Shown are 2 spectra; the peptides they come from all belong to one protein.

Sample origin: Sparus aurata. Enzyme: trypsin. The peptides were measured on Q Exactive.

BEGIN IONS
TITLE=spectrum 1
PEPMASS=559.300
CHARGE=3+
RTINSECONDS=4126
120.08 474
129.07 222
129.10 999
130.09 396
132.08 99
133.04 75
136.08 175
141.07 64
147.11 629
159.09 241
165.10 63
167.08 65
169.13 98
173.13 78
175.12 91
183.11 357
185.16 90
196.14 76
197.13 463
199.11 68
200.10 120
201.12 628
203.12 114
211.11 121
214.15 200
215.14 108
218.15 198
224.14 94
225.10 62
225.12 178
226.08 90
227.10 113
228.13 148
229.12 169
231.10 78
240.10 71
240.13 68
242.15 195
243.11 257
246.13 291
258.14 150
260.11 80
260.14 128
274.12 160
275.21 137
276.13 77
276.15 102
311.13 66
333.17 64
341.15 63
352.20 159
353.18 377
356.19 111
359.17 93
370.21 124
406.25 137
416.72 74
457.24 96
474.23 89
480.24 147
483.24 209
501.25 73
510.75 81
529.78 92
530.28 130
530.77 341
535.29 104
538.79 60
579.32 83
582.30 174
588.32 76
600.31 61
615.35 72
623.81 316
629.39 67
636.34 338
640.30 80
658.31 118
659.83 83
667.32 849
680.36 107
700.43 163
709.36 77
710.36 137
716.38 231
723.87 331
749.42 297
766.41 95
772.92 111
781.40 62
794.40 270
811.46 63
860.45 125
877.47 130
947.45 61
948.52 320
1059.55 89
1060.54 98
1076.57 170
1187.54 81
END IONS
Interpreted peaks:
  129.10 y1-H2O
  130.09 y1-NH3
  147.11 y1
  214.15 a2
  224.14 b2-H2O
  225.12 b2-NH3
  242.15 b2
  275.21 y2
  352.20 b3-H2O
  353.18 b3-NH3
  359.17 internal-QMV
  370.21 b3
  406.25 y3
  483.24 b4-H2O
  501.25 b4
  529.78 y9-H2O 2+
  530.28 y9-NH3 2+
  535.29 y4
  538.79 y9 2+
  579.32 y10-H2O 2+
  582.30 b5-H2O
  588.32 y10 2+
  600.31 b5
  636.34 y5
  709.36 y12-NH3 2+
  710.36 b6-H2O
  749.42 y6
  781.40 b7-H2O
  860.45 y7-NH3
  877.47 y7
  948.52 y8
  1059.55 y9-NH3
  1076.57 y9
Best hit: QLQMVQAQLTEMKK
Confidence: firm

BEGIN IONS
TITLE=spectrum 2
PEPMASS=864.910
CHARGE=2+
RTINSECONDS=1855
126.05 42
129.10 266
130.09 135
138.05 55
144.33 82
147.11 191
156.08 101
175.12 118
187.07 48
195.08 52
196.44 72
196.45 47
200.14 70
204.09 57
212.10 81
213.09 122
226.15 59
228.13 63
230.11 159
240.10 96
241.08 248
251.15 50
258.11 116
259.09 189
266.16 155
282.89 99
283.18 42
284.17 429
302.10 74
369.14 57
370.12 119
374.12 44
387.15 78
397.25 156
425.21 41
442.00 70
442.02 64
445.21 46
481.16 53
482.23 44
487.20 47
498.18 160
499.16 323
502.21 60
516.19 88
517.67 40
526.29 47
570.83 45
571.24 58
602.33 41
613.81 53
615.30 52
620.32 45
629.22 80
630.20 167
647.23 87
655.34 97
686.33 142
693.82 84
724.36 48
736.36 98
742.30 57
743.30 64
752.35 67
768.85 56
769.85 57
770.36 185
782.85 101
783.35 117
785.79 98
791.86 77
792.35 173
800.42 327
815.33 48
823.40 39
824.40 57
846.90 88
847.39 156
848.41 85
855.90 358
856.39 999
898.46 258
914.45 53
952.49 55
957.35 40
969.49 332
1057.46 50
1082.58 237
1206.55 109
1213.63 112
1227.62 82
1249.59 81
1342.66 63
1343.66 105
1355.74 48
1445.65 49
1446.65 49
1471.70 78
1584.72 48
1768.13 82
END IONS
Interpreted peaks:
  129.10 y1-H2O
  130.09 y1-NH3
  147.11 y1
  200.14 internal-AK
  230.11 a2
  240.10 b2-H2O
  241.08 b2-NH3
  251.15 internal-LH
  258.11 b2
  259.09 internal-EE
  266.16 y2-H2O
  284.17 y2
  369.14 b3-H2O
  370.12 b3-NH3
  374.12 internal-DEE
  387.15 b3
  397.25 y3
  445.21 internal-EMLA
  487.20 internal-DEEL
  498.18 b4-H2O
  499.16 b4-NH3
  502.21 internal-KDEE
  516.19 b4
  526.29 y4
  629.22 b5-H2O
  630.20 b5-NH3
  647.23 b5
  655.34 y5
  736.36 y12 2+
  742.30 b6-H2O
  743.30 b6-NH3
  752.35 y6-H2O
  770.36 y6
  782.85 b13-H2O 2+
  783.35 b13-NH3 2+
  791.86 b13 2+
  855.90 parent-H2O 2+
  856.39 parent-NH3 2+
  898.46 y7
  969.49 y8
  1082.58 y9
  1213.63 y10
  1342.66 y11
  1445.65 b12
  1446.65 b12 iso1
  1471.70 y12
Best hit: QEEEMLAKDEELHK
Confidence: firm

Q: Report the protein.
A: Myosin-9 (MYH9, A0A671YF00).